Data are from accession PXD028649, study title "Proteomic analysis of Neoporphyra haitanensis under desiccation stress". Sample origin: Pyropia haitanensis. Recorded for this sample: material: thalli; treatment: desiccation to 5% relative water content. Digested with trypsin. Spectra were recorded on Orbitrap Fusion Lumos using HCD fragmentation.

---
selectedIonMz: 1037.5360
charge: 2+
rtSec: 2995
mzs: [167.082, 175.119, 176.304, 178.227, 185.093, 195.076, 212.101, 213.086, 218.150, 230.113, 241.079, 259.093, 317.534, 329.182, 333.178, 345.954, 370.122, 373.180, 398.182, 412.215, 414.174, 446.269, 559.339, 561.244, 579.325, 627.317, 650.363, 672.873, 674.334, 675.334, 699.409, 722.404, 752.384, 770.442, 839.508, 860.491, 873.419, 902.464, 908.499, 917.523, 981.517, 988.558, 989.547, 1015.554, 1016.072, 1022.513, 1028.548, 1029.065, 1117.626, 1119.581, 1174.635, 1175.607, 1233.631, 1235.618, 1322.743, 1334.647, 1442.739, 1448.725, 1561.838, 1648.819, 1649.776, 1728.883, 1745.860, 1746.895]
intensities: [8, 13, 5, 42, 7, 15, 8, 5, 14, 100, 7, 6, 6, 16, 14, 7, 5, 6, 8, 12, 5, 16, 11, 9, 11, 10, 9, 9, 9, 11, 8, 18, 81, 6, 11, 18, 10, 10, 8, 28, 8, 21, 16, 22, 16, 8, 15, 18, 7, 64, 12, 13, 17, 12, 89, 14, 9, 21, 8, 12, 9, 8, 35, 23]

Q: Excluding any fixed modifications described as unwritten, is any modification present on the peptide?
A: The answer is no.

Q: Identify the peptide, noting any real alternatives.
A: TQVPSLNTNPNWYIIDAK (confident, 99%)

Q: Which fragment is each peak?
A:
ion	m/z
b_2-H2O	212.10
b_2-NH3	213.09
y_2	218.15
b_2	230.11
b_3	329.18
y_3	333.18
internal PNW	398.18
internal QVPS	412.22
y_4	446.27
y_5	559.34
internal PNWY	561.24
internal PNWYI	674.33
y_6	722.40
y_7	908.50
y_8	1022.51
precursor-H2O++	1028.55
y_9	1119.58
y_10	1233.63
b_12-H2O	1334.65
y_12	1448.73
y_14	1648.82
y_15-NH3	1728.88
y_15	1745.86

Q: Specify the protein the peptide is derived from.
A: Large ribosomal subunit protein uL13c (rpl13, M9PQP6), residues 4 to 21.